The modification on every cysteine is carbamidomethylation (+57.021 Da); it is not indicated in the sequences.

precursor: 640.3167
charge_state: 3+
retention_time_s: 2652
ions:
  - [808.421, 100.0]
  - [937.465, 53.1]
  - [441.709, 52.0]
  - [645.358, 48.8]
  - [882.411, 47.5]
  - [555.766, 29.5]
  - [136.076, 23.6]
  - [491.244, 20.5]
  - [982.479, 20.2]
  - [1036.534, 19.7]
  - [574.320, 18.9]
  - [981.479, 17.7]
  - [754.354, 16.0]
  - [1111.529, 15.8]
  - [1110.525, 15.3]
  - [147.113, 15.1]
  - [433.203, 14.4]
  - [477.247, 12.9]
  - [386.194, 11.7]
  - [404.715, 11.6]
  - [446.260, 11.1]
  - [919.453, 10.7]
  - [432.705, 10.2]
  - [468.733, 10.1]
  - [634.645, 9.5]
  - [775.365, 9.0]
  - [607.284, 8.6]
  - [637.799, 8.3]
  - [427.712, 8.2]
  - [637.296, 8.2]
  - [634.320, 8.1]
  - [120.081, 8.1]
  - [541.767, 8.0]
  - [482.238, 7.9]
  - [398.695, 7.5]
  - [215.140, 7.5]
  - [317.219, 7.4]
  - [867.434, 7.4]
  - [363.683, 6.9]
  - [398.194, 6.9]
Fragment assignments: 120.081 (imm. F); 136.076 (imm. Y); 147.113 (y1); 317.219 (y3); 404.715 (y7++); 432.705 (b8-H2O++); 433.203 (b8-H2O++ isotope); 441.709 (b8++); 446.260 (y4); 482.238 (b9-H2O++); 491.244 (b9++); 555.766 (b10++); 574.320 (y5); 607.284 (b6); 637.296 (b11++); 637.799 (b11++ isotope); 645.358 (y6); 754.354 (b7); 808.421 (y7); 867.434 (y15++); 882.411 (b8); 919.453 (y8-H2O); 937.465 (y8); 981.479 (b9); 982.479 (b9 isotope); 1036.534 (y9); 1110.525 (b10); 1111.529 (b10 isotope)
Proposed peptide: SPDGHLFQVEYAQEAVK with an M+1 precursor
Probability correct: 0.90
Other possibilities: none found
Modified residues: none
Theoretical neutral mass: 1916.9268 Da
Intensity explained: 86%
Cleavages seen: 11 of 16
Order not fixed by the main ion series: S1-P2, D3-L6, A15-V16

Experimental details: This sample is of Homo sapiens origin. The technique used to fragment the peptides was HCD.